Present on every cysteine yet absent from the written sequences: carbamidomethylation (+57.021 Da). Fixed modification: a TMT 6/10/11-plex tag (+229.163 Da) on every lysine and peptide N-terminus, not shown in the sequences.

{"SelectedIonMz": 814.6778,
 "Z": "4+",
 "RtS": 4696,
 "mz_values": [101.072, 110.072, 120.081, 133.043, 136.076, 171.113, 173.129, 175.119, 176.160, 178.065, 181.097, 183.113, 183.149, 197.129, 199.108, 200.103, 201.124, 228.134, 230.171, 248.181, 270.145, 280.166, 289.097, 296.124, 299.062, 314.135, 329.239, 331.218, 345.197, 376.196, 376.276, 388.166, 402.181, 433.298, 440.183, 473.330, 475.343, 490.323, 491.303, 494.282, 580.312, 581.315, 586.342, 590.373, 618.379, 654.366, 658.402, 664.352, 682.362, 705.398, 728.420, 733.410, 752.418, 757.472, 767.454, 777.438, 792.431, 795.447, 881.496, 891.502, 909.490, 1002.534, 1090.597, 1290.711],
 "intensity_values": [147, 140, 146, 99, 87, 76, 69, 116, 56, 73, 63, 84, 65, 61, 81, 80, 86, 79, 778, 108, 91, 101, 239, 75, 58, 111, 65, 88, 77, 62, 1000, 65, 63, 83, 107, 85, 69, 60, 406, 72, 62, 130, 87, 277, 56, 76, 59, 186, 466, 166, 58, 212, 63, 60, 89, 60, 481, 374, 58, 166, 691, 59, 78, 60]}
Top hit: TYSTINPTDGSVICQVSLAQVSDVDK
Conf.: 99%
Theoretical neutral mass: 3254.6746 Da
Precursor error: +2.3 ppm
Intensity explained: 76%
Bonds covered: 14 of 25
Source protein: Cytosolic 10-formyltetrahydrofolate dehydrogenase (Aldh1l1, Q8R0Y6)
Residues whose order the peaks leave open: P7-V16, S17-L18, A19-Q20
Peak labels: [(376.276, "y1"), (230.171, "tag ion"), (909.490, "b6"), (792.431, "y5"), (682.362, "b4"), (491.303, "y2"), (795.447, "b5"), (590.373, "y3"), (289.097, "int(CQ)"), (664.352, "b4-H2O"), (891.502, "y6"), (705.398, "y4"), (101.072, "immonium Q"), (581.315, "b3"), (314.135, "int(PTD)"), (133.043, "immonium C(cam)"), (767.454, "a5"), (331.218, "b1"), (136.076, "immonium Y"), (201.124, "int(SL)"), (183.113, "int(SL-H2O)"), (199.108, "int(PT)"), (200.103, "int(AQ)"), (228.134, "int(IN)"), (1090.597, "y8"), (654.366, "a4"), (171.113, "int(PT-CO)"), (296.124, "int(PTD-H2O)"), (494.282, "b2"), (173.129, "int(SL-CO)"), (388.166, "int(CQV)"), (402.181, "int(ICQ)"), (181.097, "int(PT-H2O)"), (777.438, "b5-H2O"), (1290.711, "y10"), (1002.534, "y7-NH3"), (881.496, "a6")]

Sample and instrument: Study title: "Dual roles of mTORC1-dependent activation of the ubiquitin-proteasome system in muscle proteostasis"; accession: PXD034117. Sample origin: Mus musculus. Conditions of this sample: material: skeletal muscle. Proteolytic enzyme: trypsin. Analysis was carried out on Q Exactive HF.